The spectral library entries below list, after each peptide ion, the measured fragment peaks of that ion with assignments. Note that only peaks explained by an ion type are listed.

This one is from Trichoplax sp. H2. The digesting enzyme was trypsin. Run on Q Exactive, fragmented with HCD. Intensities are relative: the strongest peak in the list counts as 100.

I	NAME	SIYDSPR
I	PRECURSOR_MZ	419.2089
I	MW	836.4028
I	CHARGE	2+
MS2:
{60.045, 9} <a1>
{70.066, 28} <Imm-P>
{86.097, 100} <Imm-L/I>
{88.040, 6} <Imm-D>
{136.076, 30} <Imm-Y>
{158.092, 2} <y1-NH3>
{173.128, 76} <a2>
{175.119, 22} <y1>
{201.123, 10} <b2>
{272.169, 3} <y2>
{359.202, 14} <y3>
{474.229, 7} <y4>
{637.292, 9} <y5>
Certainty: near certain

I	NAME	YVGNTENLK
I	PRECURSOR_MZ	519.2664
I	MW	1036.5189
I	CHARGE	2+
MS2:
{72.081, 19} <Imm-V>
{74.061, 20} <Imm-T>
{84.045, 11} <Imm-E-H2O>
{84.081, 22} <Imm-K-NH3>
{86.097, 9} <Imm-L/I>
{129.102, 48} <y1-H2O>
{130.086, 13} <y1-NH3>
{136.076, 100} <Imm-Y>
{147.113, 19} <y1>
{235.143, 86} <a2>
{242.185, 4} <y2-H2O>
{263.138, 15} <b2>
{374.237, 3} <y3>
{604.325, 3} <y5>
{718.368, 4} <y6>
{757.375, 3} <y7-H2O>
{775.393, 51} <y7>
{874.451, 3} <y8>
Certainty: near certain

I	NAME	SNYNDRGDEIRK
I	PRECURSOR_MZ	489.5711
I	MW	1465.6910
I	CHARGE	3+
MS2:
{129.102, 28} <y1-H2O>
{130.087, 5} <y1-NH3>
{136.076, 59} <Imm-Y>
{174.087, 8} <a2>
{185.055, 30} <b2-NH3>
{202.082, 78} <b2>
{264.168, 6} <y4-H2O^2+>
{348.116, 6} <b3-NH3>
{416.297, 28} <y3>
{437.247, 45} <y7^2+>
{483.894, 23} <p-NH3^3+>
{494.761, 34} <y8^2+>
{543.275, 13} <y9-NH3^2+>
{545.340, 18} <y4>
{551.783, 60} <y9^2+>
{624.802, 8} <y10-NH3^2+>
{633.315, 100} <y10^2+>
{681.820, 34} <y11-NH3^2+>
{690.330, 22} <y11^2+>
Certainty: near certain